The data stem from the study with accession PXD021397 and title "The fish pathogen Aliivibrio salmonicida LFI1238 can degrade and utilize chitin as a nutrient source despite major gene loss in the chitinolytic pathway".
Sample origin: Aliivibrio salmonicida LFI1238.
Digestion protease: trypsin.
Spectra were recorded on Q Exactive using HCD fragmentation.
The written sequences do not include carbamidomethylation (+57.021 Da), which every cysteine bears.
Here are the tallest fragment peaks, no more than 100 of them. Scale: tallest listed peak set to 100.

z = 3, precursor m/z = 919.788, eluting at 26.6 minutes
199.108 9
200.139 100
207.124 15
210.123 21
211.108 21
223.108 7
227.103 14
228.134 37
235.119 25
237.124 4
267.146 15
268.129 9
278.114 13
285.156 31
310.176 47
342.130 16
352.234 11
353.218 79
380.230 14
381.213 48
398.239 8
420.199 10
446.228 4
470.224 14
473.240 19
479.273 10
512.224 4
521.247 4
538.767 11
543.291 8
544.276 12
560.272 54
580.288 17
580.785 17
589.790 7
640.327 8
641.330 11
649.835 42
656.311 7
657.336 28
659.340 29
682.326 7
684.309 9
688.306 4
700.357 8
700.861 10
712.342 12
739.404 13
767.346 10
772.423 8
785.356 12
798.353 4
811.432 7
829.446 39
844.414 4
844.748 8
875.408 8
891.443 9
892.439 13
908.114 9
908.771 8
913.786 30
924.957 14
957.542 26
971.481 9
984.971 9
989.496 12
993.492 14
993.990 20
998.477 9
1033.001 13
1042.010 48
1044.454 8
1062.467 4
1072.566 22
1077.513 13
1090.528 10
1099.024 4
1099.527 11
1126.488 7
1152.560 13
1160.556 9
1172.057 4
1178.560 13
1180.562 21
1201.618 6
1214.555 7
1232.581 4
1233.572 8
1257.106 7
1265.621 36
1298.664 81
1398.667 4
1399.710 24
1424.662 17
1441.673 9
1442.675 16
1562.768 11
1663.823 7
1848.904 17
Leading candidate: QVGIYNPHGQTYTPEDKGIVSYYK (99%)
Modifications: none; Theoretical neutral mass: 2756.3446 Da; Share of listed intensity explained: 76%; Bond coverage: 20 of 23; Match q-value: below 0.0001; From protein: Pyruvate dehydrogenase E1 component (aceE, B6ELF6); Protein positions: 535-558; Stretches of unproven order: Q1-V2, G9-Q10, Y23-K24
Ions assigned: a(2) = 200.14, y(11) = 1298.66, y(4) = 560.27, y(18)(2+) = 1042.01, b(4)-NH3 = 381.21, y(2) = 310.18, y(11)(2+) = 649.84, y(7) = 829.45, b(2) = 228.13, y(22)(2+) = 1265.62, b(3) = 285.16, precursor-H2O(3+) = 913.79, y(5) = 659.34, b(6)-H2O = 657.34, y(8) = 957.54, internal PH = 235.12, y(12) = 1399.71, y(9) = 1072.57, y(20)(2+) = 1180.56, b(2)-NH3 = 211.11, b(2)-H2O = 210.12, y(17)(2+) M+1 = 993.99, y(3) = 473.24, y(16) = 1848.90, internal PED = 342.13, b(13)-NH3 = 1442.68, b(3)-H2O = 267.15, internal PH-CO = 207.12, y(16)(2+) = 924.96, internal PE = 227.10, y(17)(2+) = 993.49, internal PEDK = 470.22, b(4)-H2O = 380.23, b(10)-NH3 = 1077.51, b(11)-NH3 = 1178.56, internal YN = 278.11, b(8)-NH3 = 892.44, y(18)-H2O(2+) = 1033.00, b(5)-NH3 = 544.28, y(13) = 1562.77, b(10)-H2O(2+) = 538.77, y(5)-H2O = 641.33, internal PHGQ = 420.20, y(8)(2+) = 479.27, y(12)(2+) M+1 = 700.86, internal TP = 199.11, b(8)-H2O = 891.44, b(3)-NH3 = 268.13, internal PHGQTY = 684.31, b(4) = 398.24, y(12)(2+) = 700.36, y(6) = 772.42, internal PEDKGI = 640.33, b(5)-H2O = 543.29, y(22)-NH3(2+) = 1257.11, y(14) = 1663.82, y(7)-H2O = 811.43, y(10) = 1201.62, internal PHGQT = 521.25, y(20)-NH3(2+) = 1172.06, y(3)(2+) = 237.12, b(8)-H2O(2+) = 446.23, y(19)(2+) = 1099.02, internal YNPH = 512.22